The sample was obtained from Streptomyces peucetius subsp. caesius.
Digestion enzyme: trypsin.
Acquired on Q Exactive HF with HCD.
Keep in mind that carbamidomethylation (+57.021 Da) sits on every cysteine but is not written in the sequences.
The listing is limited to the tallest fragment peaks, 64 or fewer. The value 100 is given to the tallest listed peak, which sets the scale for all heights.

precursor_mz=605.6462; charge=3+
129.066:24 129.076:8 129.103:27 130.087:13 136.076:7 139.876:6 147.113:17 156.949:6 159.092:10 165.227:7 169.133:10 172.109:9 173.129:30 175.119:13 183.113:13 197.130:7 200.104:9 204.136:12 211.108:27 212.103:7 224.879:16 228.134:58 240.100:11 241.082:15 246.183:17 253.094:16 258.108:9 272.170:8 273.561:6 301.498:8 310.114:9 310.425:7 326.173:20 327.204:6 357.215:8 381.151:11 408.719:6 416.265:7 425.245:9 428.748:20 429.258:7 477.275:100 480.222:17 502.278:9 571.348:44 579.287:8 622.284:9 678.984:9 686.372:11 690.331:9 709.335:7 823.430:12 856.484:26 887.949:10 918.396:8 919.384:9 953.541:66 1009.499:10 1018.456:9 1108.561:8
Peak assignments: 129.103 [y1-H2O], 130.087 [y1-NH3], 147.113 [y1], 159.092 [W immonium], 211.108 [b2-NH3], 228.134 [b2], 246.183 [y2], 310.114 [internal GHD], 326.173 [internal PVE], 327.204 [b3], 357.215 [y3-H2O], 381.151 [internal AGHD], 571.348 [y5], 686.372 [y6], 690.331 [b7-NH3], 709.335 [y12^2], 823.430 [y7], 1009.499 [y8], 1108.561 [y9]
Sequence: VQVAGHDVWHDPVEVK
Certainty: 0.99
Monoisotopic mass: 1813.9111 Da | Precursor error: +3.1 ppm | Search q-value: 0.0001